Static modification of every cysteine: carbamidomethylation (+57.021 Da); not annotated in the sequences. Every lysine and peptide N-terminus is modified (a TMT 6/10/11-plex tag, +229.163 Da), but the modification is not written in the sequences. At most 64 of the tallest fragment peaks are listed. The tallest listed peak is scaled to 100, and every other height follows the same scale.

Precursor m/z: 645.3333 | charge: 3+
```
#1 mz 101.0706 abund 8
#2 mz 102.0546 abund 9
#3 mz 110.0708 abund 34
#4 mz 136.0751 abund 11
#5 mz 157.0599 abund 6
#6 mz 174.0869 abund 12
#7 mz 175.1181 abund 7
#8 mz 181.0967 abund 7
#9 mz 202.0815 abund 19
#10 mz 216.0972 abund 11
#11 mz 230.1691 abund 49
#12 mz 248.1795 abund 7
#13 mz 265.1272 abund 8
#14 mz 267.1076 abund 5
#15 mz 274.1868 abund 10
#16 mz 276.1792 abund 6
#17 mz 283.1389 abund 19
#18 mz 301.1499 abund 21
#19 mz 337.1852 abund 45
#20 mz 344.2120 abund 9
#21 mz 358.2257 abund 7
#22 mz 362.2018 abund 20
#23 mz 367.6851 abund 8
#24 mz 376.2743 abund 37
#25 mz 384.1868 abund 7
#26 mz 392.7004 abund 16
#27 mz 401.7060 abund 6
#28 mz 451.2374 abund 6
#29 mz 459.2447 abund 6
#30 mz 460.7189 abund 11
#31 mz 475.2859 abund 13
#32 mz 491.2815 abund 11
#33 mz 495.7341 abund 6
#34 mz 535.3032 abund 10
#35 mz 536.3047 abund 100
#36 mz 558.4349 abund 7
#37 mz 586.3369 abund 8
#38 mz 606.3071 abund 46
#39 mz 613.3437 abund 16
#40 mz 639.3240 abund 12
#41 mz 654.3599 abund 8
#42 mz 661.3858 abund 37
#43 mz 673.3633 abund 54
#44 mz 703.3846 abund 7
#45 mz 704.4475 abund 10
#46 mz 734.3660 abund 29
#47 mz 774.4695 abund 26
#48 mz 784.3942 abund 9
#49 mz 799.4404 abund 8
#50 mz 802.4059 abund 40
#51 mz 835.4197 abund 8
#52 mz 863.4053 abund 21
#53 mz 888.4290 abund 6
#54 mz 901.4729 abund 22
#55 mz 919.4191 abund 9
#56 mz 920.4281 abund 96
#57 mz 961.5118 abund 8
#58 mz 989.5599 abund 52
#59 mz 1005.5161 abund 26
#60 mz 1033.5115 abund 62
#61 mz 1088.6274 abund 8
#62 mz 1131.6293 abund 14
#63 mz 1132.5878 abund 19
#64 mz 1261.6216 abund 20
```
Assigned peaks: 376.2743 [y1 +K]; 536.3047 [y2 +C]; 673.3633 [y3 +H]; 337.1852 [y3++]; 802.4059 [y4 +E]; 401.7060 [y4++]; 901.4729 [y5 +V]; 451.2374 [y5++]; 344.2120 [b1 +N]; 491.2815 [b2 +F]; 606.3071 [b3 +D]; 734.3660 [b4 +Q]; 863.4053 [b5 +E]; 920.4281 [b6 +G]; 1033.5115 [b7 +L]; 1132.5878 [b8 +V]; 1261.6216 [b9 +E]; 784.3942 [y4-H2O]; 392.7004 [y4-H2O++]; 1005.5161 [a7]; 639.3240 [precursor-H2O+++]; 267.1076 [internal EH]; 101.0706 [immonium Q]; 102.0546 [immonium E]; 110.0708 [immonium H]; 230.1691 [tag ion]
Best candidate: NFDQEGLVEHCK, very high
Modifications: only the fixed ones
Formula: C78[13C]8H134N20[15N]2O26S
Error: +0.6 ppm
Intensity explained: 63%
Backbone bonds with an ion: 11 of 11
Taxon: Felis catus
Neutral mass: 1932.978 Da
Residues the ladder does not order: none

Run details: The sample is from Felis catus. Sample conditions: material: kidney cortex. Digestion of the proteins employed trypsin. Analysis was carried out on Orbitrap Fusion Lumos.